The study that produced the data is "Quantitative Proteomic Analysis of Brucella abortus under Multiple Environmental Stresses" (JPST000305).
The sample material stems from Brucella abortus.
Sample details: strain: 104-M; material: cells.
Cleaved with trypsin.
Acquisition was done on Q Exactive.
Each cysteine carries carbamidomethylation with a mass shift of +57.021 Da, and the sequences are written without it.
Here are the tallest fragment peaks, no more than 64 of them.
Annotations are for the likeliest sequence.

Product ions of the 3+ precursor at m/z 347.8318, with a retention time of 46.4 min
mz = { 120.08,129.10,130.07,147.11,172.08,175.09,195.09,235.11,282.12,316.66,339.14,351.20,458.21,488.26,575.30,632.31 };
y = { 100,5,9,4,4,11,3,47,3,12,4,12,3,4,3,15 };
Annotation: 147.11 is y1 | 351.20 is y3 | 488.26 is y4 | 575.30 is y5 | 632.31 is y6 | 316.66 is y6 2+ | 129.10 is y1-H2O | 235.11 is a2 | 195.09 is int HG | 282.12 is int GSH | 339.14 is int GSHG | 120.08 is F immonium
Candidate peptides:
  DFFGSHGFK - 99%
Formula: C50H64N12O13
Monoisotopic mass: 1040.4716 Da
Mass error: +1.9 ppm
Explained intensity: 89%
Backbone bonds with an ion: 5 of 8
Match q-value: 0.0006
Stretches of unproven order: D1-F3, G7-F8